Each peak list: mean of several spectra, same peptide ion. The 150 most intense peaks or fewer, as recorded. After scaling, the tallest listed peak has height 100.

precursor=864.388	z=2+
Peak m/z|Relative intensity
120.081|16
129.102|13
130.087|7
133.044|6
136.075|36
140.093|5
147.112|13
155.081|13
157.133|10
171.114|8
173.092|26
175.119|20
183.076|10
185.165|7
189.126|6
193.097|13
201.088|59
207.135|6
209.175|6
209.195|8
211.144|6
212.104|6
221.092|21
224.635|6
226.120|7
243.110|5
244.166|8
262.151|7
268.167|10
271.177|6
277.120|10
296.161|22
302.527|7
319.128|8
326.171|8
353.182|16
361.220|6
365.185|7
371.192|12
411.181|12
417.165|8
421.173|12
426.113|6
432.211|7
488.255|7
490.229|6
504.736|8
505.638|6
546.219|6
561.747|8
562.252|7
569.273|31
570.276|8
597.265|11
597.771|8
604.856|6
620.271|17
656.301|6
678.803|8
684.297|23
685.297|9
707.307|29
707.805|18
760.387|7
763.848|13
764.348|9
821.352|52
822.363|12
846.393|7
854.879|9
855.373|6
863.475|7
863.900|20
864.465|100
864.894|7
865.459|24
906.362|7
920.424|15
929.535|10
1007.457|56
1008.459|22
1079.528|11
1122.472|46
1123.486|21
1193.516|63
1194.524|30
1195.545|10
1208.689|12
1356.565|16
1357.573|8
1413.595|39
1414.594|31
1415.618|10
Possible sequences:
#1 EAIGYADSVHD(+45.99)YVSR (90%)
Modified residues: methylthio (MMTS) blocking on D11
Elemental formula: C74H110N20O26S
Calculated monoisotopic mass: 1726.7621 Da
From protein: Bacterioferritin (bfr, P0ABD3)
Taxon: Escherichia coli
Residues whose order the peaks leave open: E1-A2, I3-G4, Y5-D7, S8-Y12
Assignments: 175.119 = y1, 262.151 = y2, 361.220 = y3, 504.736 = y8(2+), 201.088 = b2, 371.192 = b4, 183.076 = b2-H2O, 296.161 = b3-H2O, 353.182 = b4-H2O, 173.092 = a2, 136.075 = immonium Y

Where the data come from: The sample was sourced from Escherichia coli. Fragmentation used: HCD.